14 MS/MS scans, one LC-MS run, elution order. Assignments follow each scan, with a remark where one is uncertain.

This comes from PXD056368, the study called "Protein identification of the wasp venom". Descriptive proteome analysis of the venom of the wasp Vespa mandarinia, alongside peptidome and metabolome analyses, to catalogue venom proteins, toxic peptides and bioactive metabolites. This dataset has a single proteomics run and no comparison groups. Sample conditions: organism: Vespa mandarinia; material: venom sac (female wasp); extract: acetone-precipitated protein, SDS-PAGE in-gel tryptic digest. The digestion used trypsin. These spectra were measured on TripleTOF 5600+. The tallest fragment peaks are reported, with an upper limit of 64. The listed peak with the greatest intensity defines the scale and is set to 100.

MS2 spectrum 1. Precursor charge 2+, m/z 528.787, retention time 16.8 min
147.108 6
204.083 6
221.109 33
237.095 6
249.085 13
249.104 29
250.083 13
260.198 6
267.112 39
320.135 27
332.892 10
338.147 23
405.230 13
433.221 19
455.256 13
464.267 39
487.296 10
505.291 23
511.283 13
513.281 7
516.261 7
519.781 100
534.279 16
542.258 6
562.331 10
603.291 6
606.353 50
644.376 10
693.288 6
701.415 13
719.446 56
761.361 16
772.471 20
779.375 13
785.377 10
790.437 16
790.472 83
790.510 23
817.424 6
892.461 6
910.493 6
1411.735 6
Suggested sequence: EHALTSGTIK
Probability correct: 95%
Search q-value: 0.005
Peak identities:
ion	m/z
precursor-H2O^2	519.78
y8	790.47
y7	719.45
y6	606.35
y9^2	464.27
b2	267.11
b2-H2O	249.10
b3-H2O	320.14
y5	505.29
b3	338.15
y8-H2O	772.47
b4-H2O	433.22
b5-H2O	534.28
y9-H2O^2	455.26
y7-H2O	701.42
b8-H2O	779.38
y5-H2O	487.30
y2	260.20
b9-H2O	892.46
y9-NH3	910.49

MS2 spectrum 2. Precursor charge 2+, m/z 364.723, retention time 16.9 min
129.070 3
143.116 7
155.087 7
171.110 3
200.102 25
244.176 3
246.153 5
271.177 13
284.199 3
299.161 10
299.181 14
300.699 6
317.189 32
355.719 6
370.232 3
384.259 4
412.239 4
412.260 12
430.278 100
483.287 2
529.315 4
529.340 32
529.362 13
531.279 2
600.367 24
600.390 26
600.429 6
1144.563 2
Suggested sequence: GAAVIAAR
Probability correct: 80%
Peak identities:
ion	m/z
y4	430.28
y3	317.19
y5	529.34
y6	600.39
b3	200.10
y3-H2O	299.18
b5	412.26
internal-AV-CO	143.12
y6^2	300.70
precursor-H2O^2	355.72
y2	246.15
a5	384.26
internal-AV	171.11
b6	483.29

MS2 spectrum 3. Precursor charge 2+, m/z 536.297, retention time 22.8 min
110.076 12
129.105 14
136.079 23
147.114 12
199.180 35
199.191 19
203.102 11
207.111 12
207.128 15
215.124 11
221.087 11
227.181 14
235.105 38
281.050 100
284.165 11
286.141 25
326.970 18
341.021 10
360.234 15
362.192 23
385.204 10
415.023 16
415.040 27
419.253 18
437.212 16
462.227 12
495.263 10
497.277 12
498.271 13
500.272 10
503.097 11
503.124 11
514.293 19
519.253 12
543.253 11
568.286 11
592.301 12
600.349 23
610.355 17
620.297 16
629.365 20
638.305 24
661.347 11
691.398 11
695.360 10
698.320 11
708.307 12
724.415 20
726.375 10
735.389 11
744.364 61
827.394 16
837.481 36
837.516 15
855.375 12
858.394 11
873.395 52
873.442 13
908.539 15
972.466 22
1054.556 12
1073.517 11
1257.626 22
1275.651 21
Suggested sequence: unknown

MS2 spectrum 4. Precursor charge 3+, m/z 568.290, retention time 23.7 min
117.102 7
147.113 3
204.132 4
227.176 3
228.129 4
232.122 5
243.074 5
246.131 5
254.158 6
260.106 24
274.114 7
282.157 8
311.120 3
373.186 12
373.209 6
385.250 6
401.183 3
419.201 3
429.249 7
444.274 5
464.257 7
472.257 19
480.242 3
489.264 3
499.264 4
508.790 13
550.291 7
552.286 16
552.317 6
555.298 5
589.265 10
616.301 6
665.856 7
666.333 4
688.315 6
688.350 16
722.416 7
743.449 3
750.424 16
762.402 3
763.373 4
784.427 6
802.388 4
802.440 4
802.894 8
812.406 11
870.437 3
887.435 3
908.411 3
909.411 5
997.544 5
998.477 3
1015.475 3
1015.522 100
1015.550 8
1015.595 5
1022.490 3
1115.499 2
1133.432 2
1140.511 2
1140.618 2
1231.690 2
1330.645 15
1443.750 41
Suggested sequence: VC[Carbamidomethyl]LVTDPRPSNPYGK
Probability correct: 90%
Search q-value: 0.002
Peak identities:
ion	m/z
y9	1015.52
y13	1443.75
b2	260.11
b4	472.26
internal-PRPSN	552.29
y12	1330.65
b3	373.19
y4	464.26
internal-PR	254.16
b6	688.32
y11^2	616.30
b5-H2O	555.30
y2	204.13
y9-H2O^2	499.26
y14^2	802.39
y1	147.11

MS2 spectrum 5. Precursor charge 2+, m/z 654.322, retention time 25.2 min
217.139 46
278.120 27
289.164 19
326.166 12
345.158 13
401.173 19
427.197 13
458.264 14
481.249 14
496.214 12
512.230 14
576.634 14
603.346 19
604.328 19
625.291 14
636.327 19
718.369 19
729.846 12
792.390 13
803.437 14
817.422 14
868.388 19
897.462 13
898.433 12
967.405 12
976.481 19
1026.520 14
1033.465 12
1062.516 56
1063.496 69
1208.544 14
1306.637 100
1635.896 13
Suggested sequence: unidentified

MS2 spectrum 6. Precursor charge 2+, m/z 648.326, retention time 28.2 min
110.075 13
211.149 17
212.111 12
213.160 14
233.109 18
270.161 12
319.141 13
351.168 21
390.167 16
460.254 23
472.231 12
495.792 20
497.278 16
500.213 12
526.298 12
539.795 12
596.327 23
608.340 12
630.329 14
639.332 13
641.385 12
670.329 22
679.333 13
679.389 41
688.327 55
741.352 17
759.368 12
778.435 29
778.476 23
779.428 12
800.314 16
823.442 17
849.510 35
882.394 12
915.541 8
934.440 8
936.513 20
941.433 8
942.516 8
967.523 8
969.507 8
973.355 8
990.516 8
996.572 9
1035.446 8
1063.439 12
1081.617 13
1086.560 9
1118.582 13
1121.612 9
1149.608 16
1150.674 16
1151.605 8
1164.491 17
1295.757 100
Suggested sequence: no peptide assigned

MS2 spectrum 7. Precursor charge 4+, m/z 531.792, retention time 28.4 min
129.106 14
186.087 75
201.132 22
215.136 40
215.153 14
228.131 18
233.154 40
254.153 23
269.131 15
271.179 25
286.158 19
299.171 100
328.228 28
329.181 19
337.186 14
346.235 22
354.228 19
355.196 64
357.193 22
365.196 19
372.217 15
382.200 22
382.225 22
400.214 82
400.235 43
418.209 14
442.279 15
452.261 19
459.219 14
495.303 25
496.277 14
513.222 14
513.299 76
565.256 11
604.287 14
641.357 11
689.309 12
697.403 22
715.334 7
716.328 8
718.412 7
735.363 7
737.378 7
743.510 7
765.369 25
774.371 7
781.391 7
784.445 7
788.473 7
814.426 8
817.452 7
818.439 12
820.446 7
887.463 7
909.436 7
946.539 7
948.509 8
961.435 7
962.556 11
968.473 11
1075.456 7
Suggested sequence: no confident match

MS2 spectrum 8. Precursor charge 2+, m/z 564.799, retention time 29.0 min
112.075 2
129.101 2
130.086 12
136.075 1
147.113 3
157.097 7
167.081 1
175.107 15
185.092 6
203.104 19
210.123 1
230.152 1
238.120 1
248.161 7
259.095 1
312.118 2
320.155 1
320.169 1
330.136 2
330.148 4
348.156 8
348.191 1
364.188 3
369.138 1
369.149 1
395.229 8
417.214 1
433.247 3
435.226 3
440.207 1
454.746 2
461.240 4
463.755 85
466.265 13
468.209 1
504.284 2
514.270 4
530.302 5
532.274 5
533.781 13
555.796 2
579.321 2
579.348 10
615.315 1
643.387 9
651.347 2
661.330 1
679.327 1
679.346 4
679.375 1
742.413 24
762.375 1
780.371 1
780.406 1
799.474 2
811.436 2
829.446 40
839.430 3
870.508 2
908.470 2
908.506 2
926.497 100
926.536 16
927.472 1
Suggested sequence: none found

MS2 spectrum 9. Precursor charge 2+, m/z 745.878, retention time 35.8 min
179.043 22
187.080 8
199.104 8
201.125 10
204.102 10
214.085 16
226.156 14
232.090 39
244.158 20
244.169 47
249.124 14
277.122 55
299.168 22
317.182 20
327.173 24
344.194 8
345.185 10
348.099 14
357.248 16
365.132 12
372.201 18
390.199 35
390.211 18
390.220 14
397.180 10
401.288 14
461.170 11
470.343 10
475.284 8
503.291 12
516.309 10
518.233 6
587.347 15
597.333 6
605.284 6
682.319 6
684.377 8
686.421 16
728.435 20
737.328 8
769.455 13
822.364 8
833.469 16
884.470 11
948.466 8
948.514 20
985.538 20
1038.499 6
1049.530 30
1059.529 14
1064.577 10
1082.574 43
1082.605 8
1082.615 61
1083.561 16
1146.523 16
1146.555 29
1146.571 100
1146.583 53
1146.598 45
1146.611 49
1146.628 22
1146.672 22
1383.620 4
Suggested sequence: SGSIPTDM[Oxidation]VADILR
Probability correct: 99%
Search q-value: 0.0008
Peak identities:
ion	m/z
y10	1146.58
b3	232.09
y9	1049.53
y9-CH4SO	985.54
b3-H2O	214.09
y6	686.42
y7	833.47
y5	587.35
y3	401.29
y7-CH4SO	769.46
y4	516.31
a3	204.10
y8	948.47

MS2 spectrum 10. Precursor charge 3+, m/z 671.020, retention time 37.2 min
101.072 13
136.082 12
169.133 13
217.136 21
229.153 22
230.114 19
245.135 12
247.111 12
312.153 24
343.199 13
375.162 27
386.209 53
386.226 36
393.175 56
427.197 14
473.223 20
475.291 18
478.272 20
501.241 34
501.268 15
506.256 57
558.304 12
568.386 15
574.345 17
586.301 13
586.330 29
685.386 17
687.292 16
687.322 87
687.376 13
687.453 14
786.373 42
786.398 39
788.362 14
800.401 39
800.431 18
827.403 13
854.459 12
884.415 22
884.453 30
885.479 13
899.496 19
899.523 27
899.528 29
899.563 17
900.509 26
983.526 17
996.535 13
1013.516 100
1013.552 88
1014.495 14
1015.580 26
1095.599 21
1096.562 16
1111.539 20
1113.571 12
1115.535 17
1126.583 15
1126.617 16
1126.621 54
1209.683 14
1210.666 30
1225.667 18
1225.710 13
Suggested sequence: KGVIAVGSDADIVVWDPNR
Probability correct: 90%
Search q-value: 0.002
Peak identities:
ion	m/z
b11	1013.52
y5	687.32
y3	386.21
y6	786.40
y4	501.24
b13	1225.67
y9-NH3	1096.56
b12	1126.62
b6	568.39
y9	1113.57

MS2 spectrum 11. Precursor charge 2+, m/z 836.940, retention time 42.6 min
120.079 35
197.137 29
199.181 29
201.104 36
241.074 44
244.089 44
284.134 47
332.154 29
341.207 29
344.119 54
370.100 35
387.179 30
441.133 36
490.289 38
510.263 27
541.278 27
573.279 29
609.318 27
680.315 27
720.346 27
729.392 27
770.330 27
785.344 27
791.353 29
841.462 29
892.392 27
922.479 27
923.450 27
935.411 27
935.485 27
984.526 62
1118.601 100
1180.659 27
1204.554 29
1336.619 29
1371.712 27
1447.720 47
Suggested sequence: none found

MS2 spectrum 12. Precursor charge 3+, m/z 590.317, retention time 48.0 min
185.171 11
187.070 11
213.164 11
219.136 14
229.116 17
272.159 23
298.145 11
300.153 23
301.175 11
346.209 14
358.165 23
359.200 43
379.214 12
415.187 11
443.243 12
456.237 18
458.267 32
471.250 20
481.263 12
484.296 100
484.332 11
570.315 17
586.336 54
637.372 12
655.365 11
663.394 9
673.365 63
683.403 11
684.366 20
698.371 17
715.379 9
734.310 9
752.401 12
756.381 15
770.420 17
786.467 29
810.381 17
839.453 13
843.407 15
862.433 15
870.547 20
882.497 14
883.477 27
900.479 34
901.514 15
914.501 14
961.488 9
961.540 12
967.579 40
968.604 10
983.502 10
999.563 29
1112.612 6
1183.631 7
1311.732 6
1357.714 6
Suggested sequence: GEILDEIVNLSQVSPR
Probability correct: 99%
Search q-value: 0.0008
Peak identities:
ion	m/z
y6	673.37
y5	586.34
y3	359.20
y8	900.48
y4	458.27
y9	999.56
y8-NH3	883.48
a3	272.16
b3	300.15
b2	187.07
y6-H2O	655.37
b9	983.50
b11	1183.63

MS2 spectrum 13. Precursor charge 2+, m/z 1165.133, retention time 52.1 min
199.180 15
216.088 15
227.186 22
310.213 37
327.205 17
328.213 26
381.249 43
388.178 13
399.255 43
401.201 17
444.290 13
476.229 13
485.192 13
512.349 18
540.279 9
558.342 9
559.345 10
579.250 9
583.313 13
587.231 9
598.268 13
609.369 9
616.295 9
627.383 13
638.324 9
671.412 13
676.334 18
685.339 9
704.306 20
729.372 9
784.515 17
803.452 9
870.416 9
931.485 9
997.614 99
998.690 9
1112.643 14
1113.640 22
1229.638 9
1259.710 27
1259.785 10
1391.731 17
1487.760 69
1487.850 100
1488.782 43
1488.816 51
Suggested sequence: IITAIDSQPMFDGGVLINVLGR
Probability correct: 90%
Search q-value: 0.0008
Peak identities:
ion	m/z
y10	997.61
b4-H2O	381.25
b4	399.26
b3-H2O	310.21
y12	1259.71
b5	512.35
internal-INV	327.21
internal-TAID	401.20
y7	784.52
a2	199.18
y11	1112.64
y4	444.29
b6	627.38
y6	671.41
y5	558.34
b6-H2O	609.37

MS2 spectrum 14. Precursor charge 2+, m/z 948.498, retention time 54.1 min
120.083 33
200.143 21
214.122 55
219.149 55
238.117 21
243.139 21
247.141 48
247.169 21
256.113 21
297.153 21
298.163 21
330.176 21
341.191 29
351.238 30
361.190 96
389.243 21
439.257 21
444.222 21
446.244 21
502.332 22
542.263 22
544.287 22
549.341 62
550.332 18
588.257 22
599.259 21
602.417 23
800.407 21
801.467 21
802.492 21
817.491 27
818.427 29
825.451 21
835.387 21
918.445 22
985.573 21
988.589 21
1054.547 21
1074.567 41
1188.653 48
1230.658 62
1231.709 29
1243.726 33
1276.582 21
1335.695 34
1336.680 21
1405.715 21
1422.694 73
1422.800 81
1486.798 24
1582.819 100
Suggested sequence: FVNLSFNC[Carbamidomethyl]LAEVLEIK
Probability correct: 90%
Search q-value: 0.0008
Peak identities:
ion	m/z
b3	361.19
a2	219.15
b2	247.14
y9	1074.57
y11	1335.70
imm F	120.08
y4	502.33
b5-NH3	544.29
y3	389.24
y7	801.47
y12-NH3	1405.72